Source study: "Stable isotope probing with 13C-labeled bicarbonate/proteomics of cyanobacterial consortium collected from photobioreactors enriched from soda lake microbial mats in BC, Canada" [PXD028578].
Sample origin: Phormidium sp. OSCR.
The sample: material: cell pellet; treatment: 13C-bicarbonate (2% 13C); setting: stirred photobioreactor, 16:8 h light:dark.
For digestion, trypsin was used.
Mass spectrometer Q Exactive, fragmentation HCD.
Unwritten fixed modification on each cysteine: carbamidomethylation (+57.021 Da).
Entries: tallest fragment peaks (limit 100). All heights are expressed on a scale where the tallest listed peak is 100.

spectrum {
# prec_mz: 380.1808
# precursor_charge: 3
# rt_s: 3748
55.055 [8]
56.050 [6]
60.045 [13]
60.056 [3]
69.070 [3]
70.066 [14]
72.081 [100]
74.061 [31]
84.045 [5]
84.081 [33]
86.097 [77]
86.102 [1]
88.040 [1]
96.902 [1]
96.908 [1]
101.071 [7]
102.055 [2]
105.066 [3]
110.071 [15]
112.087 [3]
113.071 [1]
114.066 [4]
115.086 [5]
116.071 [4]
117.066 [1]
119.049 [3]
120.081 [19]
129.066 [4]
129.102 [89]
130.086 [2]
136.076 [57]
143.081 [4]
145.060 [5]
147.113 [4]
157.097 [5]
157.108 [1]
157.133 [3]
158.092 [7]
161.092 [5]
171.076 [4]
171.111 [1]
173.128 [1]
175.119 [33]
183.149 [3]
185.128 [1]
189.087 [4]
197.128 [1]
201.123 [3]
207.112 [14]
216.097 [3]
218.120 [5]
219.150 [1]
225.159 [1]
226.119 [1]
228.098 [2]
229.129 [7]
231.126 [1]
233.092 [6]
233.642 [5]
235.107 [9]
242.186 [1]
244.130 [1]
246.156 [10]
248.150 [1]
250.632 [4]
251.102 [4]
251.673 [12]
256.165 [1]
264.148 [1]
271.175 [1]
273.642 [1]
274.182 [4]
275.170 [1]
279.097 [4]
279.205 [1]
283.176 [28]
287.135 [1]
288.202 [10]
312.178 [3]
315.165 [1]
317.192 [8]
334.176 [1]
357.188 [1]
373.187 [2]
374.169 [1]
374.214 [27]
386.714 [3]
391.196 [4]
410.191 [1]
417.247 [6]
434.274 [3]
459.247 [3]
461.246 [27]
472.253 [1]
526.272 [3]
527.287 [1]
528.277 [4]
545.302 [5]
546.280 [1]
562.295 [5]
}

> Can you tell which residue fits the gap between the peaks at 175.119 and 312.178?
Here the gap is 137.059, a match for histidine (H) with its residue mass of 137.059.

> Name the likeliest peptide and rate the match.
GVYDGTSFHR (confidence 0.95)

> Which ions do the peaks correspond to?
y1 (175.119); y2 (312.178); y3 (459.247); y4 (546.280); y4^2+ (273.642); y7^2+ (410.191); b2 (157.097); y1-H2O (157.108); y1-NH3 (158.092); y5-H2O^2+ (315.165); a2 (129.102); imm(S) (60.045); imm(V) (72.081); imm(T) (74.061); imm(D) (88.040); imm(H) (110.071); imm(R-NH3) (112.087); imm(F) (120.081); imm(Y) (136.076)

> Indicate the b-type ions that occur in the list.
b2.